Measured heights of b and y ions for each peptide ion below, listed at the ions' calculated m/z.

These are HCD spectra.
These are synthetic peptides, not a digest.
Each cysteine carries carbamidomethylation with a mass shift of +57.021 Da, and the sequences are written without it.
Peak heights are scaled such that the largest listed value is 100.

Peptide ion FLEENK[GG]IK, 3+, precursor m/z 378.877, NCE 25
[147.113:92] y1, [260.197:100] y2, [261.160:68] b2
[390.202:30] b3, [494.277:14] y7^2, [502.335:31] y3
[519.245:14] b4, [616.378:32] y4, [633.288:8] b5
[745.420:51] y5, [874.463:25] y6

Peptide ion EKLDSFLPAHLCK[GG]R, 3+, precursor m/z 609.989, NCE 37
[175.119:10] y1, [258.145:7] b2, [371.229:11] b3
[414.219:38] y5^2, [417.257:4] y2, [449.737:9] y6^2
[498.264:49] y7^2, [554.806:9] y8^2, [573.288:1] b5
[577.287:33] y3, [628.340:2] y9^2, [671.856:3] y10^2
[690.372:47] y4, [720.356:2] b6, [729.370:5] y11^2
[785.912:2] y12^2, [827.430:26] y5, [833.440:1] b7
[898.468:19] y6, [995.520:100] y7, [1001.530:1] b9
[1108.604:6] y8, [1255.673:1] y9

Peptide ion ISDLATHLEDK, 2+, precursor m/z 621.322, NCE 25
[147.113:12] y1, [201.123:28] b2, [262.140:35] y2
[316.150:46] b3, [391.182:11] y3, [407.209:2] y7^2
[429.234:9] b4, [463.751:13] y8^2, [500.271:8] b5
[504.266:13] y4, [521.264:45] y9^2, [548.269:2] b10^2
[564.780:100] y10^2, [601.319:3] b6, [641.325:23] y5
[738.378:8] b7, [742.373:50] y6, [813.410:60] y7
[851.462:8] b8, [926.494:19] y8, [980.505:22] b9
[1041.521:42] y9, [1095.532:12] b10, [1128.553:36] y10